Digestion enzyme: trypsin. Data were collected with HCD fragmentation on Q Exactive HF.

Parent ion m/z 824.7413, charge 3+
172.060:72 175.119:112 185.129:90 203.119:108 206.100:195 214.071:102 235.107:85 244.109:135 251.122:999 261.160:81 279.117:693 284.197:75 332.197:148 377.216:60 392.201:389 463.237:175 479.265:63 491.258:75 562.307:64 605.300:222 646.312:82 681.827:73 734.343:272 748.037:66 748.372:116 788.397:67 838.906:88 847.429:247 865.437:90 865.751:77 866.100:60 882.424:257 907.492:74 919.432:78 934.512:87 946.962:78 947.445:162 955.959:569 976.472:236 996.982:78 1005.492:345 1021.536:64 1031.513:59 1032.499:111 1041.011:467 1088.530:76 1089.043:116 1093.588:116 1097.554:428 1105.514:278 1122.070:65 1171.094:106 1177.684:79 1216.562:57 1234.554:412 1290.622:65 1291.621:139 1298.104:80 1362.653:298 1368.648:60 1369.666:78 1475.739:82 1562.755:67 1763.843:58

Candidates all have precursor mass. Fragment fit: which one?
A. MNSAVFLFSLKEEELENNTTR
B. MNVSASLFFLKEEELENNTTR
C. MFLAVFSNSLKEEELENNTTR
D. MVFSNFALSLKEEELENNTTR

C, namely MFLAVFSNSLKEEELENNTTR.

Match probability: 0.99
Fragment assignments: 251.122 = a2 | 279.117 = b2 | 955.959 = y16^2+ | 1041.011 = y18^2+ | 1097.554 = y19^2+ | 1234.554 = y10 | 392.201 = b3 | 1005.492 = y17^2+ | 1362.653 = y11 | 1105.514 = y9 | 734.343 = y6 | 882.424 = y15^2+ | 847.429 = y7 | 976.472 = y8 | 605.300 = y5 | 463.237 = b4 | 947.445 = y16-NH3^2+ | 332.197 = internal-FLA | 1089.043 = y19-NH3^2+ | 175.119 = y1 | 1032.499 = y18-NH3^2+ | 1171.094 = y20^2+ | 185.129 = internal-LA | 838.906 = y14^2+ | 235.107 = internal-FS | 1475.739 = y12 | 261.160 = internal-FL | 996.982 = y17-NH3^2+ | 946.962 = y16-H2O^2+ | 284.197 = internal-LAV | 491.258 = y4 | 681.827 = y11^2+ | 1562.755 = y13 | 562.307 = b5 | 377.216 = y3 | 1763.843 = y15